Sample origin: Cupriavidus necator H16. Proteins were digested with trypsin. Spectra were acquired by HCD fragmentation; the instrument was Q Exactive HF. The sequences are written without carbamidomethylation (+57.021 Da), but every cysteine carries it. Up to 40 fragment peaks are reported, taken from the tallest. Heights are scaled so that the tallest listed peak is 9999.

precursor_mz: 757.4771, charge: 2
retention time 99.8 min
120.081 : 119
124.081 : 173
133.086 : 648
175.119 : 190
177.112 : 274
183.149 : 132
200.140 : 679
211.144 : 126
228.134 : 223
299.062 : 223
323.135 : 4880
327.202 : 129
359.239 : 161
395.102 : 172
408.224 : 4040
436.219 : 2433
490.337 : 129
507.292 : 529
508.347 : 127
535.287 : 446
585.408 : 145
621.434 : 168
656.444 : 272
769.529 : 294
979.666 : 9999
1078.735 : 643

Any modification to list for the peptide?
Yes, it bears cyclisation to pyroglutamate on the N-terminus.

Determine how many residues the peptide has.
14 residues long.

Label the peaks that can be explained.
ion	m/z
y1	175.119
y3	359.239
y5	585.408
y6	656.444
y7	769.529
y9	979.666
y9^2	490.337
y10	1078.735
b3	323.135
b4	436.219
b5	535.287
a4	408.224
a5	507.292
internal-PL-CO	183.149
internal-NL-CO	200.140
internal-PL	211.144
internal-NL	228.134
internal-NLV	327.202
internal-PLLAL	508.347
internal-PLLALL	621.434

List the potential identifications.
#1 [-17.0265]-QPNLVPLLALLLAR, probability 99%

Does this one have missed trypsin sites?
There are none.